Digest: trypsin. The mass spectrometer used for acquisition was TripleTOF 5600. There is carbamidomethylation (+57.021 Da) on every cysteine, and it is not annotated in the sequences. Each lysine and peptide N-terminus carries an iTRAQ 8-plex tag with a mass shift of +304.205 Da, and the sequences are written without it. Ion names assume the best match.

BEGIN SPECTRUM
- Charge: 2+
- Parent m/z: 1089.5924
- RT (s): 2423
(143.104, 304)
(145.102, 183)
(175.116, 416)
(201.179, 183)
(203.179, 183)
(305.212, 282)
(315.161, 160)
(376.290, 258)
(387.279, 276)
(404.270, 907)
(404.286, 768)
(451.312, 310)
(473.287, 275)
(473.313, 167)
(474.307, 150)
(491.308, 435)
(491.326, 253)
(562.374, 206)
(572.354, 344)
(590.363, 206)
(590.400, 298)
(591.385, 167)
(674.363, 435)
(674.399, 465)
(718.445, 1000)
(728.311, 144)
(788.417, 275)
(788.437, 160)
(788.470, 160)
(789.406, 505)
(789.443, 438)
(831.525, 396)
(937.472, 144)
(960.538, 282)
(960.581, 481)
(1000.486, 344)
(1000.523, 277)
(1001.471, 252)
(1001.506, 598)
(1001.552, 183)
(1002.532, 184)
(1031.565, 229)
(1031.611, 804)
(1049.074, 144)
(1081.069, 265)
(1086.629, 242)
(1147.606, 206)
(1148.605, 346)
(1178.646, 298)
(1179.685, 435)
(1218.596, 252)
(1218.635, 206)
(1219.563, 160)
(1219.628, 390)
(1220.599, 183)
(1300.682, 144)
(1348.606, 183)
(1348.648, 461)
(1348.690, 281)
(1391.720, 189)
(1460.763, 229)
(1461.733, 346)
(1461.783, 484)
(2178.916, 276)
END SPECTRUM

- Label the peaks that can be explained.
  175.116  y1 +R
387.279  y3 +LV
674.399  y6 +SAE
788.417  y7 +N
1000.523  y9 +PD
1218.596  y11 +AF
1460.763  y13 +LE
404.286  b1 +V
491.308  b2 +S
718.445  b4 +VQ
831.525  b5 +L
960.581  b6 +E
1031.611  b7 +A
473.313  b2-H2O
376.290  a1
1081.069  prec-NH3^2+

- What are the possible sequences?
  VSVQLEAFPDNSAELVR
Confidence in the match: 0.99

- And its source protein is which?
  Pregnancy zone protein-like (PZP, A0ABI7YCX2), residues 831 to 847.